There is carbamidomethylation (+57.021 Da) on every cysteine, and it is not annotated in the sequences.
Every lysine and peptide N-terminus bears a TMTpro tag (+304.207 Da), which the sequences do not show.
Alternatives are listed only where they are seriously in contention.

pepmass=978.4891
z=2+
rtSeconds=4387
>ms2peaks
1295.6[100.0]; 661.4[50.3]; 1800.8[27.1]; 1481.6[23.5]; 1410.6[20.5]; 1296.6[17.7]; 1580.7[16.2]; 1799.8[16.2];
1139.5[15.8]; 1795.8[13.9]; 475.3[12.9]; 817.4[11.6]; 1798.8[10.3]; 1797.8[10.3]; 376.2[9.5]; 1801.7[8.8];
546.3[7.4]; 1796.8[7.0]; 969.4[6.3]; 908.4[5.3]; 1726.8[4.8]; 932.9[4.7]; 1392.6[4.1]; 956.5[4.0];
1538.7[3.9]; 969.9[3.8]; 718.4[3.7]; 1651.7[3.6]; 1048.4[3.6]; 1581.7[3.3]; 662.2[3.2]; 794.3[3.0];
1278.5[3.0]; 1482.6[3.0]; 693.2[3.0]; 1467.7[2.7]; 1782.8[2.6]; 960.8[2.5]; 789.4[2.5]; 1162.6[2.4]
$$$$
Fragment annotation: b1 = 376.2, b2 = 475.3, b4 = 661.4, b4 M+1 = 662.2, y6 = 693.2, b5 = 718.4, a6 = 789.4, y7 = 794.3, b6 = 817.4, y8 = 908.4, precursor-H2O++ = 969.4, b8 = 1048.4, y10 = 1139.5, b9 = 1162.6, y12-NH3 = 1278.5, y12 = 1295.6, y12 M+1 = 1296.6, y13 = 1410.6, b12 = 1467.7, y14 = 1481.6, y14 M+1 = 1482.6, b13 = 1538.7, y15 = 1580.7, y15 M+1 = 1581.7
Likeliest peptide: AVADGVCANTFGAGWR, probability 0.99
Modified residues: only the fixed ones
Chemical formula: C79[13C]7H131N23[15N]2O25S
Calculated mass: 1954.9644 Da
Error: -0.4 ppm
Cleavages seen: 11 of 15
Species: Streptomyces formicae
Order taken from the database: C7-A8, F11-G12, G14-R16

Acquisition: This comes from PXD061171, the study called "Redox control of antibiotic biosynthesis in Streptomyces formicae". The sample comes from Streptomyces formicae. Protease used: trypsin. Fragmentation: CID; instrument: Orbitrap Eclipse. Expect fragment mass errors of up to 0.5 m/z.